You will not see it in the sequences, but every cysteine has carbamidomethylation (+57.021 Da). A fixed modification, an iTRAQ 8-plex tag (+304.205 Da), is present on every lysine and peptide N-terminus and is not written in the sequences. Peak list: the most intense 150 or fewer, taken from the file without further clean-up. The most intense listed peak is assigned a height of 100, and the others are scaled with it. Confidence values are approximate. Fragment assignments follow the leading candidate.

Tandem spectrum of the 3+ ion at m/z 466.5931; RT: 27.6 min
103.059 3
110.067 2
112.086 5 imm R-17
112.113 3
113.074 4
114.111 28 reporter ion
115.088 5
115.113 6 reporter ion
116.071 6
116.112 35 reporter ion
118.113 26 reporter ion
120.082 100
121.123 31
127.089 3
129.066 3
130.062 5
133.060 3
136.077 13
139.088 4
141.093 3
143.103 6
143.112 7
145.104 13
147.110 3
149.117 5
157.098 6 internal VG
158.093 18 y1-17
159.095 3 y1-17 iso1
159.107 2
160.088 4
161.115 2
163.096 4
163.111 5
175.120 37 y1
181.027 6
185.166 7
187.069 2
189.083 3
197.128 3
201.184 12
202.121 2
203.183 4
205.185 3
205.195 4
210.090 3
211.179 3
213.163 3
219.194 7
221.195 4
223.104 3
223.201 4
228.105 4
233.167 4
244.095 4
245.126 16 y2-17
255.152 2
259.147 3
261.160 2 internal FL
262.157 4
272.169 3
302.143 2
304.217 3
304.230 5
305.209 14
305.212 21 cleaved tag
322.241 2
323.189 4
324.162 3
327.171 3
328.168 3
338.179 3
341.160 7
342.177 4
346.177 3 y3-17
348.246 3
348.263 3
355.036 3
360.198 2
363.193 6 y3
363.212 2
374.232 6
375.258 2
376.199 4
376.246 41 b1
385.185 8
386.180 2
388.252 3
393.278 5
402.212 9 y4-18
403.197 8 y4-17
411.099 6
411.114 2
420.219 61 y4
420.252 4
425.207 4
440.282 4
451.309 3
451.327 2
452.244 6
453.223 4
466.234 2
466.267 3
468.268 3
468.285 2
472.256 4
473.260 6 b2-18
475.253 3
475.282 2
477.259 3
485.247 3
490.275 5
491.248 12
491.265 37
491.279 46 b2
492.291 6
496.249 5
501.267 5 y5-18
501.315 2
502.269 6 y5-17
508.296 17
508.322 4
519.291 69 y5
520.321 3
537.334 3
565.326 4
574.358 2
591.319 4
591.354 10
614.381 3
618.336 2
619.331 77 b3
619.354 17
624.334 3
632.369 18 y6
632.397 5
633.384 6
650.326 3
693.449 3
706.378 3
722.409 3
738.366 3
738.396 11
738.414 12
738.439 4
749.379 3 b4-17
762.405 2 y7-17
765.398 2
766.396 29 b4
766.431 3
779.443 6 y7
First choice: ADQFLVGTSR
P(correct): 99%
Other possibilities: none in contention
Chemical formula: C54[13C]7H100N17[15N]O19
Precursor error: -3.0 ppm
Bond coverage: 8 of 9
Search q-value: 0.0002
Species: Felis catus
Measured neutral mass: 1396.757 Da
Residues the ladder does not order: T8-S9

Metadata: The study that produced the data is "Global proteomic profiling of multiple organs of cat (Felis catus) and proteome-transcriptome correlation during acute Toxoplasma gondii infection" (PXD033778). Sample source (organism): Felis catus. Sample details: time: 7 days post-infection. Digested with trypsin. The instrument in this experiment was TripleTOF 5600.